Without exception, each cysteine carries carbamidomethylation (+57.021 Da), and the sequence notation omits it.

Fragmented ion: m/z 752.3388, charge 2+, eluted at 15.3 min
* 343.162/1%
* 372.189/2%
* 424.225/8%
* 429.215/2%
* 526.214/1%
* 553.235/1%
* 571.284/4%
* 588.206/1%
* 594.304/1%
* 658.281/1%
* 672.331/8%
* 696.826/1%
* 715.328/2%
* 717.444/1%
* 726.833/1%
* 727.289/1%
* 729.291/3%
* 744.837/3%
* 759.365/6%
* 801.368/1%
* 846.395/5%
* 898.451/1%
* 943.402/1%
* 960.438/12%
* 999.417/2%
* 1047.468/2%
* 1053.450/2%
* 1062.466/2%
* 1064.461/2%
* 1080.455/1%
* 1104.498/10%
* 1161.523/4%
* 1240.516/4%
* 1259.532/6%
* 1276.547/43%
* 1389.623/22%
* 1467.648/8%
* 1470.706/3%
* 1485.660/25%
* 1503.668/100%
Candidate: GGLN(+0.98)GGSNSSTFYNK
Chance of being right: 0.99
Mods: deamidation on N4
Elemental formula: C63H94N18O25
Calculated mass: 1502.6638 Da
Mass error: -0.5 ppm
Share of listed intensity explained: 77%
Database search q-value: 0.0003
Residues whose order the peaks leave open: Y13-K15
Peak identities:
1503.668  p
1276.547  y12
1389.623  y13
960.438  y8
1104.498  y10
424.225  y3
672.331  y5
1259.532  y12-NH3
759.365  y6
846.395  y7
571.284  y4
1161.523  y11
1047.468  y9
727.289  b9-H2O
943.402  y8-NH3
658.281  b8
343.162  b4
1080.455  b12

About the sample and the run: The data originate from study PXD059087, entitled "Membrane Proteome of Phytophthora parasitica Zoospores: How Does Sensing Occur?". This one is from Phytophthora nicotianae. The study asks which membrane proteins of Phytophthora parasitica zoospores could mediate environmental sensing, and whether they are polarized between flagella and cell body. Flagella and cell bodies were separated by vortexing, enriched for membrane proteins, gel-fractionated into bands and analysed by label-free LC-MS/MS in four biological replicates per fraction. The enzyme used for digestion was trypsin. MS used: timsTOF Pro.